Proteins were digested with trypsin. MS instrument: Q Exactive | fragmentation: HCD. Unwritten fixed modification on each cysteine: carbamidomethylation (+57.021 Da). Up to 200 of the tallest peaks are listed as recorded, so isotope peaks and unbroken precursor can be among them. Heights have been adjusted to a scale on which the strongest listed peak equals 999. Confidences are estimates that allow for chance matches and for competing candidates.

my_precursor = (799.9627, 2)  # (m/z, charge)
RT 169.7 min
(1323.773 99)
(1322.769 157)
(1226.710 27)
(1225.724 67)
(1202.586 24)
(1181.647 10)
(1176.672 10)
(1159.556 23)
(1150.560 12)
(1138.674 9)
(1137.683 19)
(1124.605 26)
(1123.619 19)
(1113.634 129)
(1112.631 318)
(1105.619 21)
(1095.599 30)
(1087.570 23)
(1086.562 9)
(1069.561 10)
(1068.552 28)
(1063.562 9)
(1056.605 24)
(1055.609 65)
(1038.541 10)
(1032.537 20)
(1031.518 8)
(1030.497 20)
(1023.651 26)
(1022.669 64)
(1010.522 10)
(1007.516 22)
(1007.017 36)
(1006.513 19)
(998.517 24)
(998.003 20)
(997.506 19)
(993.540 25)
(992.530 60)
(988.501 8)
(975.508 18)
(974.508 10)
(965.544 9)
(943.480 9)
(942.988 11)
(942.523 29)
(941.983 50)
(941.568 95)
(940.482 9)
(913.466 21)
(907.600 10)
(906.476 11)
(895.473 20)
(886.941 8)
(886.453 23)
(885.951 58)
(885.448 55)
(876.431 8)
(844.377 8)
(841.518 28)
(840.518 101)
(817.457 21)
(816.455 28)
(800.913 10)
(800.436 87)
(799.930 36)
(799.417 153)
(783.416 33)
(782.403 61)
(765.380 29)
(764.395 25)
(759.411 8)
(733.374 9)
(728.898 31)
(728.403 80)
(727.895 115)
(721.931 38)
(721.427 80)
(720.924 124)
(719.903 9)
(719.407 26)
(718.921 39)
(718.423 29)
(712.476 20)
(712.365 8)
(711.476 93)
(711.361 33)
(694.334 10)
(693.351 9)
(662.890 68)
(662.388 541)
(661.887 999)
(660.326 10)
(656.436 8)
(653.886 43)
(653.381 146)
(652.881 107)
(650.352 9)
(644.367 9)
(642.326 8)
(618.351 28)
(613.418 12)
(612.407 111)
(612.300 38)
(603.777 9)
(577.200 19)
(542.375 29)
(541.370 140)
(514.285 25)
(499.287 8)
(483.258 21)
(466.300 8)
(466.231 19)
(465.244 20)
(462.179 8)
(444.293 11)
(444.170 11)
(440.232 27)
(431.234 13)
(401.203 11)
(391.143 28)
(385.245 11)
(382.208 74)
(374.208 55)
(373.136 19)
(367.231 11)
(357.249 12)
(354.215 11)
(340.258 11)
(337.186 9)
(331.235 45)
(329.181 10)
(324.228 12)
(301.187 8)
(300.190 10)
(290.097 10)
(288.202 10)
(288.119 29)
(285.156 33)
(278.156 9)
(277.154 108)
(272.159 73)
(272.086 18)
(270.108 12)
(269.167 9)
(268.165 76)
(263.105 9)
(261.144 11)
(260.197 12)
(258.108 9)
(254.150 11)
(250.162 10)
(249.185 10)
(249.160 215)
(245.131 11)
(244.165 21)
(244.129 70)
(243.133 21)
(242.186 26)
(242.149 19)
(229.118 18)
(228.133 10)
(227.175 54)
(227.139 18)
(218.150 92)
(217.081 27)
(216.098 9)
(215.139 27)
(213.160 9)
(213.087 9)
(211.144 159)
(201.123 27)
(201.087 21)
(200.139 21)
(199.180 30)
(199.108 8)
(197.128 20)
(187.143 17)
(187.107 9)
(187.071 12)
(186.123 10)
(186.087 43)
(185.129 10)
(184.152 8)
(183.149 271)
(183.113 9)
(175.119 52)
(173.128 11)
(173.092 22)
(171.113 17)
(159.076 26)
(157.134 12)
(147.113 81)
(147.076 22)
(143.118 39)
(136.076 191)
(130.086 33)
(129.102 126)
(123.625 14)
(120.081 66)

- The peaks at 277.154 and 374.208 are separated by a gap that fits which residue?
  The gap is 97.054, which matches proline (P), residue mass 97.053.

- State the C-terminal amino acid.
  Lysine, K.

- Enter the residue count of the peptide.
  Residue count: 15.

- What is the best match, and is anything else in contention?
  YLPLGNTEVAPIIAK [confident]

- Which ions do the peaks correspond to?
  y1 = 147.113 | y2 = 218.150 | y3 = 331.235 | y5 = 541.370 | y6 = 612.407 | y7 = 711.476 | y8 = 840.518 | y9 = 941.568 | y10 = 1055.609 | y11 = 1112.631 | y12 = 1225.724 | y13 = 1322.769 | y13^2+ = 661.887 | y14^2+ = 718.423 | b2 = 277.154 | b3 = 374.208 | b7 = 759.411 | y1-H2O = 129.102 | y1-NH3 = 130.086 | y2-H2O = 200.139 | y2-NH3 = 201.123 | y11-NH3 = 1095.599 | y13-H2O^2+ = 652.881 | a2 = 249.160 | internal-LG-CO = 143.118 | internal-IA-CO = 157.134 | internal-LG = 171.113 | internal-LP-CO = 183.149 | internal-IA = 185.129 | internal-II-CO = 199.180 | internal-LP = 211.144 | internal-NT = 216.098 | internal-II = 227.175 | internal-EV = 229.118 | internal-PLG = 268.165 | internal-LGN = 285.156 | internal-LPL = 324.228 | internal-PLGN = 382.208 | internal-TEVA = 401.203 | internal-PLGNT = 483.258 | internal-PLGNTE = 612.300 | imm(Y) = 136.076 | internal-LP-CO iso1 = 184.152 | a2 iso1 = 250.162 | internal-PLG iso1 = 269.167 | b2 iso1 = 278.156 | y5 iso1 = 542.375 | y13-H2O^2+ iso1 = 653.381 | y13-H2O^2+ iso2 = 653.886 | y13^2+ iso1 = 662.388 | y13^2+ iso2 = 662.890 | y7 iso1 = 712.476 | y14^2+ iso1 = 718.921 | y8 iso1 = 841.518 | y10 iso1 = 1056.605 | y11 iso1 = 1113.634 | y13 iso1 = 1323.773

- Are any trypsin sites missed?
  None.

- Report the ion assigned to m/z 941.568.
  The peak at m/z 941.568 is assigned to y9, which represents the last 9 residues (TEVAPIIAK), charge 1+.